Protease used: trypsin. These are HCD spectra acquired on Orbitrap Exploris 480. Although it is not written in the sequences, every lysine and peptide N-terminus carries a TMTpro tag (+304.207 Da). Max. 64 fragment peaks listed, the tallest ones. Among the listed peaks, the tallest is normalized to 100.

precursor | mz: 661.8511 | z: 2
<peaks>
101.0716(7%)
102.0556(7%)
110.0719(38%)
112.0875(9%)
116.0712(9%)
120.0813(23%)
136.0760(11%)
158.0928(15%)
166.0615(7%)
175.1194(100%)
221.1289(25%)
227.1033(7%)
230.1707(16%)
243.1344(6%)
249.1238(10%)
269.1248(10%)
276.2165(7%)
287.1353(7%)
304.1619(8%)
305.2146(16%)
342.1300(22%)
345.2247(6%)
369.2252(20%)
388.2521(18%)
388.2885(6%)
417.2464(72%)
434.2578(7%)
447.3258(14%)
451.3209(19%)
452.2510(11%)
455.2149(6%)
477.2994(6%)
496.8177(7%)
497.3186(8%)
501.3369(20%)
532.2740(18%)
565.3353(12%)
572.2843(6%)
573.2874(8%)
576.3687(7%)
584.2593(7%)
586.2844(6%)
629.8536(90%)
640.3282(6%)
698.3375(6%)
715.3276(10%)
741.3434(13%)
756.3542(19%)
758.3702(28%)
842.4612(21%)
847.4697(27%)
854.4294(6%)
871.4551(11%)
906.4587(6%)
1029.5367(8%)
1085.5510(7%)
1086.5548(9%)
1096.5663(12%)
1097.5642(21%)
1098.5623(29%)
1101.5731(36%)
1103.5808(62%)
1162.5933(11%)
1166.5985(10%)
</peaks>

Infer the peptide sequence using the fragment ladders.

For precursor m/z 661.8511 and charge 2+: neutral mass 1321.688 Da.

y series, read from the C-terminus, starting from water plus a proton (19.018):
y1 175.1194: +156.1016 = R
y2 304.1619: +129.0425 = E
y3 417.2464: +113.0845 = L/I
y4 532.2740: +115.0276 = D
y6 758.3702: +226.0962 = maybe E + P; order not shown
y7 871.4551: +113.0849 = L/I
Intact peptide (MH+) less the final y ion: 451.24 = M(+15.99) with the terminal +304.21

Reading from the N-terminal end, the b series starts at a proton (1.007):
b1 452.2510: +451.2437 = M(+15.99) with the terminal +304.21
b2 565.3353: +113.0843 = L/I
b? 906.4587: +341.1234 = a gap, left open
Step from the last b ion to MH+ less water: 398.23 = a gap, left open

So far the sequence reads M(ox)L(226.0962 Da)DLER, with masses in place of the unread parts. Each L may be isoleucine.

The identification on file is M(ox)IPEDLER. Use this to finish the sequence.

The gap of 226.0962 is PE, calculated 226.095.
Whole peptide: calculated 1321.687 Da, measured 1321.688.

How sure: 99%
Peak labels: 175.12 y1, 304.16 y2, 417.25 y3, 532.27 y4, 758.37 y6, 871.46 y7, 452.25 b1, 565.34 b2, 906.46 b5, 158.09 y1-17, 287.14 y2-17, 741.34 y6-17, 854.43 y7-17, 501.34 b2-64, 842.46 b5-64, 629.85 p-64^2, 342.13 internal-PED, 455.21 internal-IPED, 584.26 internal-PEDLE, 102.06 E immonium, 112.09 R-17 immonium, 305.21 intact tag